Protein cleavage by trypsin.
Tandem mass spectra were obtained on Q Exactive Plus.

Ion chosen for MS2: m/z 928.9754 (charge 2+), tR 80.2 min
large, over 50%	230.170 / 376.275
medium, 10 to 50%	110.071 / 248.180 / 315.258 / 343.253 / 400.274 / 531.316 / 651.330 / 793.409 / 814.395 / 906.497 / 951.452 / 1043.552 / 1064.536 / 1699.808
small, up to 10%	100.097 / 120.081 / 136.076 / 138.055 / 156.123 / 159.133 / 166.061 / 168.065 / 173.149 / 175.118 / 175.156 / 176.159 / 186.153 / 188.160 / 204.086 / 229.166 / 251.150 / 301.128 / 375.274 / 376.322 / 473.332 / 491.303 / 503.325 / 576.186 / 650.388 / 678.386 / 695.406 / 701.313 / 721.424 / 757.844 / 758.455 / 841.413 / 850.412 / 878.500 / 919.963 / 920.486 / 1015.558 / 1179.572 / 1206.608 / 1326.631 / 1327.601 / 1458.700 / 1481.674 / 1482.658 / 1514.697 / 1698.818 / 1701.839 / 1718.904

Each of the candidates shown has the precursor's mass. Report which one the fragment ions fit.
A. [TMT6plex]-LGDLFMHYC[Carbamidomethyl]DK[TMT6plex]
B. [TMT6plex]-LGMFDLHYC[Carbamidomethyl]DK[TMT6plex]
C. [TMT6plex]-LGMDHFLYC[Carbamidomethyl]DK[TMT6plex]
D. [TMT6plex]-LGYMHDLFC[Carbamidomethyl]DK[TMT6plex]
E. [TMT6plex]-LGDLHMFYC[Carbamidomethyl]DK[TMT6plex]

The answer is B.

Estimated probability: 0.99
Peak annotations:
intact tag 230.170
y1 376.275
b5 793.409
y4 814.395
immonium H 110.071
b2 400.274
b6 906.497
b1 343.253
a1 315.258
y6 1064.536
y3 651.330
b7 1043.552
b3 531.316
y5 951.452
b10 1481.674
a3 503.325
a7 1015.558
immonium Y 136.076
b4 678.386
y2 491.303
b8 1206.608
a4 650.388
immonium F 120.081
y10 1514.697
int HYC[Carbamidomethyl]D 576.186
y7 1179.572
a6 878.500
y8 1326.631
y10^2+ 757.844
int LH 251.150
p-H2O^2+ 919.963
int HY 301.128